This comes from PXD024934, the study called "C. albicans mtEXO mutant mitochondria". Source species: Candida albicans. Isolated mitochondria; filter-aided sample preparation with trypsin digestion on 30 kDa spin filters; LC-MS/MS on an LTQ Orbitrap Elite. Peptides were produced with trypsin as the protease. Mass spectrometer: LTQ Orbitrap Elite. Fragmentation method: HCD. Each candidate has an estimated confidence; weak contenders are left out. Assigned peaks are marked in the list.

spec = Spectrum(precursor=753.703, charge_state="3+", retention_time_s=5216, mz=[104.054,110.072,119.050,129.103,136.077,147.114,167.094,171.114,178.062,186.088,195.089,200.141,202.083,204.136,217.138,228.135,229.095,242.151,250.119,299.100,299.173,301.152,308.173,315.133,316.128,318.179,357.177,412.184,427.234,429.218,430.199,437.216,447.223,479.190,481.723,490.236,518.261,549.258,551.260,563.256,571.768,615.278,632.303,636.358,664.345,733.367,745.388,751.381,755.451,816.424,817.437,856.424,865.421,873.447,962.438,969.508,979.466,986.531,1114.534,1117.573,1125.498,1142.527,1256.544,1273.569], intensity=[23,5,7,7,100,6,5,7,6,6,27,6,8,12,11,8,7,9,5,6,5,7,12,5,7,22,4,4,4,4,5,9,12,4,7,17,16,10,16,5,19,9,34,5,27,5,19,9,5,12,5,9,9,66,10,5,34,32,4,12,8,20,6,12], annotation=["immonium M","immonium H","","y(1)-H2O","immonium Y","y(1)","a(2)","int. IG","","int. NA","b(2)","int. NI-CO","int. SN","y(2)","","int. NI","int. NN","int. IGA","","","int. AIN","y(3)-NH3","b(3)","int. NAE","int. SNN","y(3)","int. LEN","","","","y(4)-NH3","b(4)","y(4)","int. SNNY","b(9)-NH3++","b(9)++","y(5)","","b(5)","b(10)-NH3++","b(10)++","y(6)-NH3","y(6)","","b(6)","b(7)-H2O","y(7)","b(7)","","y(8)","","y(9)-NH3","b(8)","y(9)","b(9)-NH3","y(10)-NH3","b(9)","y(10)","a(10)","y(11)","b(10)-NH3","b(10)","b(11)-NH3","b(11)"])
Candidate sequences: {"GHLENISNNYMIGAINAENGK": "99%"}
PTMs: none
Calculated mass: 2258.0750 Da
Backbone bonds with an ion: 19 of 20
Protein: Aconitate hydratase, mitochondrial (ACO1, P82611)
Measured neutral mass: 2258.087 Da
Order not shown by the fragments: G1-H2